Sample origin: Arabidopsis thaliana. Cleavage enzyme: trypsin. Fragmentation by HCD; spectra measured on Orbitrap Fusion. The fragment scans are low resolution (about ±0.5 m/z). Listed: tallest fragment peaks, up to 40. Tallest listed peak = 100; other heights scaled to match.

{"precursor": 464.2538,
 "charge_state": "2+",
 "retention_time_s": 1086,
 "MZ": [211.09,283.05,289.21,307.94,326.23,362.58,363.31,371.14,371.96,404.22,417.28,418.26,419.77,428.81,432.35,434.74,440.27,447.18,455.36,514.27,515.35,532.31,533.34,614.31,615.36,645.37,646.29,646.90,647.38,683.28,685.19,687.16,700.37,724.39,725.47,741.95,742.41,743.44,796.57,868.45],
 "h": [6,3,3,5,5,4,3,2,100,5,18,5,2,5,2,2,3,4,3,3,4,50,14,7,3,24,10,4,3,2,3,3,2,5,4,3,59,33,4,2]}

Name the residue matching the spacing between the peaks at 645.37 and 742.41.
Measured gap 97.04 versus residue mass 97.05: a match to proline (P).

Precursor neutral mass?
Result 926.493 Da; calc: (m/z − 1.00728) × 2.

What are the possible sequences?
{"ANPIDGRGK": "near certain"}

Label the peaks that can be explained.
y7++ 371.96, y7 742.41, y5 532.31, y7 iso1 743.44, y6 645.37, y4 417.28, y5 iso1 533.34, y6 iso1 646.29, y8++ 428.81, y4 iso1 418.26, y5-NH3 515.35, y5-H2O 514.27, prec-H2O++ 455.36

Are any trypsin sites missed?
1, on the C-terminal side of R7.

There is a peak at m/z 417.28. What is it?
That's y4 at m/z 417.28, in other words the last 4 residues (GRGK), charge 1+.

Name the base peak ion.
m/z: 371.96 | Ion: y7++ | Description: the last 7 residues (PIDGRGK), charge 2+